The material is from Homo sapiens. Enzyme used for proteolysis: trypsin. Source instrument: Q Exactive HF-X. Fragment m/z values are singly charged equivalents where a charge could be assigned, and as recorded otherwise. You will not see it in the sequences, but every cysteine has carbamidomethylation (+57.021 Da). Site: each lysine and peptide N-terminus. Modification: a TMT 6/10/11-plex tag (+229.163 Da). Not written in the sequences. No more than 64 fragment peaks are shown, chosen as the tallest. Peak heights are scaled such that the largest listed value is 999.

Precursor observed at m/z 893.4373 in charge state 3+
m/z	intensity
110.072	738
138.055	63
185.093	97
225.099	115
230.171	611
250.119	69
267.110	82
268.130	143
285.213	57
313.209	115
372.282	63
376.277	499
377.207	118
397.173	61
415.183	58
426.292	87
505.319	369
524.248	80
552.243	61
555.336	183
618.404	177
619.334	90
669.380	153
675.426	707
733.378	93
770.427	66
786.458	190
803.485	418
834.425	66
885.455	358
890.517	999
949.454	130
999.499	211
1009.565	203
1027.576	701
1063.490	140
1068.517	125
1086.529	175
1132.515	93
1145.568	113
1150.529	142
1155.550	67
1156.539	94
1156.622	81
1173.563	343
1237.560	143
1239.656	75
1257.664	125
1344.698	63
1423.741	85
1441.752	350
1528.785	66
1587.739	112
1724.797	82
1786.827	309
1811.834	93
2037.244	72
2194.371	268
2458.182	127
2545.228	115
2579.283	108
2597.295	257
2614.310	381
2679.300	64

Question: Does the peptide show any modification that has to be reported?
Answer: Yes: oxidation on M1.

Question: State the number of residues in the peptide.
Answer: Number of residues: 20.

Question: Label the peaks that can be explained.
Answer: 376.28 = y1 +K, 505.32 = y2 +E, 618.40 = y3 +L, 675.43 = y4 +G, 803.49 = y5 +Q, 890.52 = y6 +S, 1027.58 = y7 +H, 1156.62 = y8 +E, 1257.66 = y9 +T, 1344.70 = y10 +S, 1441.75 = y11 +P, 1528.79 = y12 +S, 377.21 = b1 +M(+15.99), 619.33 = b3 +LE, 733.38 = b4 +N, 834.43 = b5 +T, 949.45 = b6 +D, 1063.49 = b7 +N, 1150.53 = b8 +S, 1237.56 = b9 +S, 786.46 = y5-NH3, 1009.57 = y7-H2O, 1239.66 = y9-H2O, 1423.74 = y11-H2O, 426.29 = b2-CH4SO, 555.34 = b3-CH4SO, 669.38 = b4-CH4SO, 770.43 = b5-CH4SO, 885.46 = b6-CH4SO, 999.50 = b7-CH4SO, 1086.53 = b8-CH4SO, 1132.52 = b8-H2O, 1173.56 = b9-CH4SO, 1587.74 = b13-CH4SO, 1724.80 = b14-CH4SO, 1811.83 = b15-CH4SO, 185.09 = internal SP, 225.10 = internal HS, 267.11 = internal EH, 415.18 = internal PSTE, 552.24 = internal PSTEH, 110.07 = H immonium, 230.17 = whole tag

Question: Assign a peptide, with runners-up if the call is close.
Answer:
1. M(+15.99)LENTDNSSPSTEHSQGLEK, 99%